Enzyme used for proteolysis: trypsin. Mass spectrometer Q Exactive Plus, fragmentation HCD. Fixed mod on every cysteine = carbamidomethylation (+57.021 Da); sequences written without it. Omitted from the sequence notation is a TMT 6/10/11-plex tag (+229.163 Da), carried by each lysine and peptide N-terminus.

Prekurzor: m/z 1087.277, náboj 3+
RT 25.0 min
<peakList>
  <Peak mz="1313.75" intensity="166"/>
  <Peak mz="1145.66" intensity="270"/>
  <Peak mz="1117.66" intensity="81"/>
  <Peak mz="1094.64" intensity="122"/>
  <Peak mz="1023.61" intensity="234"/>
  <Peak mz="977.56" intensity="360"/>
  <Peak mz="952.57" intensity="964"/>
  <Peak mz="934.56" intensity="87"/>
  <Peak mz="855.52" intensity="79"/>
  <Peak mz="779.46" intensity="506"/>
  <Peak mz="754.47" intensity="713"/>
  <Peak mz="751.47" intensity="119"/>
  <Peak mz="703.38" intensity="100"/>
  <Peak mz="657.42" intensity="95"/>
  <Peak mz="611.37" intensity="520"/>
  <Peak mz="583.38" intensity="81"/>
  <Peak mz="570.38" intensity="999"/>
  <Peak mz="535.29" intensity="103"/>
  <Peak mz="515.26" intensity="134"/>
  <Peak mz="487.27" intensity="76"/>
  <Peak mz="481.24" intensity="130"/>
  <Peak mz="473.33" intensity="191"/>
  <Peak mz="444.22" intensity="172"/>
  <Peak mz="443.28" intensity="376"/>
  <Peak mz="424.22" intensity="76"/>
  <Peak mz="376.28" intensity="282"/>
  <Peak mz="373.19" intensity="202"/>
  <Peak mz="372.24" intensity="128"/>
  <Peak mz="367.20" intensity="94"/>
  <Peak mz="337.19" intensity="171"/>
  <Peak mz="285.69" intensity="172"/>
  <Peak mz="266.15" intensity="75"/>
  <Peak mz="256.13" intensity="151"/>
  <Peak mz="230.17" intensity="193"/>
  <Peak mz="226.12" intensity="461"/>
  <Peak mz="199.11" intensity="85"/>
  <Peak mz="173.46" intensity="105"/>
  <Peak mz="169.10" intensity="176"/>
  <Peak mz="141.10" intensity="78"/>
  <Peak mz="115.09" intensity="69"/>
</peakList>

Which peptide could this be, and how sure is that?
1. AAAPAPAPTPAPAPASPQPQFAAPTPSPPK: very likely, 90%

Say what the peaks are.
ion	m/z
int(AP-28)	141.10
int(AP)	169.10
int(PT)	199.11
int(PQ)	226.12
intact tag	230.17
int(PAS)	256.13
int(PAP)	266.15
y3^2	285.69
int(APAP)	337.19
int(PAPT)	367.20
b2	372.24
int(PQF)	373.19
y1	376.28
int(PAPAS)	424.22
b3	443.28
int(PQFA)	444.22
y2	473.33
int(PASPQ)	481.24
int(PQFAA)	515.26
int(PAPAPT)	535.29
y3	570.38
a5	583.38
b5	611.37
y4	657.42
a7	751.47
y5	754.47
b7	779.46
y6	855.52
y7-18	934.56
y7	952.57
b9	977.56
y8	1023.61
y9	1094.64
a11	1117.66
b11	1145.66
b13	1313.75

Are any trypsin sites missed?
No site was missed.

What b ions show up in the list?
b2, b3, b5, b7, b9, b11 and b13.

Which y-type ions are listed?
y1, y2, y3, y4, y5, y6, y7, y8 and y9.

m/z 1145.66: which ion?
m/z 1145.66 = b11; the first 11 residues (AAAPAPAPTPA), charge 1+.